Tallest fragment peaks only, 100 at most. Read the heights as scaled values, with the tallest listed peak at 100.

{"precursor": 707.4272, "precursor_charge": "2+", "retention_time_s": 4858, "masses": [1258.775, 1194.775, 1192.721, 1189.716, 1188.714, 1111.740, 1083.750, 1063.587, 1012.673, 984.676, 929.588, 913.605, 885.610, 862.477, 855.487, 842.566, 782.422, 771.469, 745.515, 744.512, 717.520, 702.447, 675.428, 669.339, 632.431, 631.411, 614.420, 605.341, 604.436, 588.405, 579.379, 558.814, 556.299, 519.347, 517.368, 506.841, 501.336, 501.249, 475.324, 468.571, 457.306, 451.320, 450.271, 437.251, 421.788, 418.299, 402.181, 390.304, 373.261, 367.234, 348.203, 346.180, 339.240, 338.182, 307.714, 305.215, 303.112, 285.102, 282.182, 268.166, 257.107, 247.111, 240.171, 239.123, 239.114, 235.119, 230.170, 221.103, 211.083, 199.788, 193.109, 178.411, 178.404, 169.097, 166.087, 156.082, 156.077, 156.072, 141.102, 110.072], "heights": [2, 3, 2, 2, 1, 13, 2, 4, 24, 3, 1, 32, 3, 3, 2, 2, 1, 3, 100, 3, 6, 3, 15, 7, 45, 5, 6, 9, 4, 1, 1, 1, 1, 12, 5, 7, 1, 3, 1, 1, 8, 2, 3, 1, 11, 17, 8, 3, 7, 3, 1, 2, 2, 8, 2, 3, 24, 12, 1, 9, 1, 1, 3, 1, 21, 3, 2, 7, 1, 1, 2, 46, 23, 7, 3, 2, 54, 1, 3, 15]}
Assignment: [+304.2071]-LTLLPAVVM[+15.9949]H, confident
Modified residues: a TMTpro tag on the N-terminus and oxidation on M9; Chemical formula: C59[13C]7H113N13[15N]2O16S; Calculated monoisotopic mass: 1412.8386 Da; Precursor mass error: +0.9 ppm; Matched intensity: 73%; Cleavages seen: 9 of 9; Protein: Protein IWS1 homolog (IWS1, Q96ST2); Position in protein: 588-597; Organism: Homo sapiens
Identified fragments: y1 +H = 156.077 | y2 +M[+15.9949] = 303.112 | y3 +V = 402.181 | y4 +V = 501.249 | y6 +PA = 669.339 | y7 +L = 782.422 | b1 +[+304.2071]-L = 418.299 | b2 +T = 519.347 | b3 +L = 632.431 | b4 +L = 745.515 | b5 +P = 842.566 | b6 +A = 913.605 | b7 +V = 1012.673 | b8 +V = 1111.740 | b9 +M[+15.9949] = 1258.775 | y2-CH4SO = 239.114 | y2-H2O = 285.102 | y3-CH4SO = 338.182 | y4-CH4SO = 437.251 | y6-CH4SO = 605.341 | b2-H2O = 501.336 | b3-H2O = 614.420 | b9-CH4SO = 1194.775 | a1 = 390.304 | a3 = 604.436 | a4 = 717.520 | a6 = 885.610 | a7 = 984.676 | a8 = 1083.750 | precursor-CH4SO 2+ = 675.428 | internal-PA-CO = 141.102 | internal-PA = 169.097 | internal-VM[+15.9949] = 247.111 | internal-PAV = 268.166 | internal-LPA = 282.182 | internal-VVM[+15.9949] = 346.180 | internal-PAVV = 367.234 | immonium H = 110.072 | intact tag = 305.215

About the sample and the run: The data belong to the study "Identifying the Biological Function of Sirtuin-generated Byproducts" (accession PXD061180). Species: Homo sapiens. The study asks whether O-acetyl-ADP-ribose, a byproduct of sirtuin deacetylation, and related metabolites bind proteins. HCT116 cell lysates were treated with water or each metabolite, heated over a temperature gradient, and the soluble proteome was quantified in one TMTpro multiplex using a proteome integral solubility (PISA) assay. The runs are basic reversed-phase fractions of that single multiplex. Experimental condition: strain: HCT116; material: cell lysate; extract: soluble fraction after 48-58 °C heat gradient; multiplexed treatments: water control, O-acetyl-ADP-ribose, ADP-ribose, nicotinamide, NAD, AMP (1 mM each). Digest: trypsin. Mass spectrometer Orbitrap Fusion Lumos, fragmentation HCD.